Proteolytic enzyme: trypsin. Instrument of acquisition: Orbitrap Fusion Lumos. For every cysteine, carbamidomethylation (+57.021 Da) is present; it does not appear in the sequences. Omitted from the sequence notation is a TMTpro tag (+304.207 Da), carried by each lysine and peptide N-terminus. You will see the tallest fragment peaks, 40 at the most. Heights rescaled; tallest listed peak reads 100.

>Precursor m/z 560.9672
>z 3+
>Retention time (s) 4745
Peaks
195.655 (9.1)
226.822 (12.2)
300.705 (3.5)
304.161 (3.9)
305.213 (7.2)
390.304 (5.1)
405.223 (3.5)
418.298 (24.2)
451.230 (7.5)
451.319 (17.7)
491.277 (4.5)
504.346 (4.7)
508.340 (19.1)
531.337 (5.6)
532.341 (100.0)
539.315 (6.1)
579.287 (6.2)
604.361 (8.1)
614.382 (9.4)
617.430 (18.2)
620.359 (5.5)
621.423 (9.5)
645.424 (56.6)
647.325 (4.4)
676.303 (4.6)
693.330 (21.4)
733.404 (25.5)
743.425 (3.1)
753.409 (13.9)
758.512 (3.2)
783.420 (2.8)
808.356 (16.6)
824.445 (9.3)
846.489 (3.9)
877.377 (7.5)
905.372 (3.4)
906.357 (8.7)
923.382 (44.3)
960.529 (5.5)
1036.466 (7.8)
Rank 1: INLLDDNQFT(fo)R (fairly high)
Modifications: formylation on T10 | Formula: C67[13C]7H118N18[15N]2O24 | Calculated monoisotopic mass: 1679.8803 Da | Mass error: -0.3 ppm | Matched intensity: 64% | Backbone bonds with an ion: 9 of 10 | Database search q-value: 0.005 | Neutral mass: 1679.880 Da | Stretches of unproven order: T10-R11
Peak labels:
304.16 → y2
305.21 → cleaved tag
390.30 → a1
418.30 → b1
451.23 → y3
504.35 → a2
532.34 → b2
579.29 → y4
617.43 → a3
645.42 → b3
676.30 → y5-17
693.33 → y5
758.51 → b4
808.36 → y6
905.37 → y7-18
906.36 → y7-17
923.38 → y7
1036.47 → y8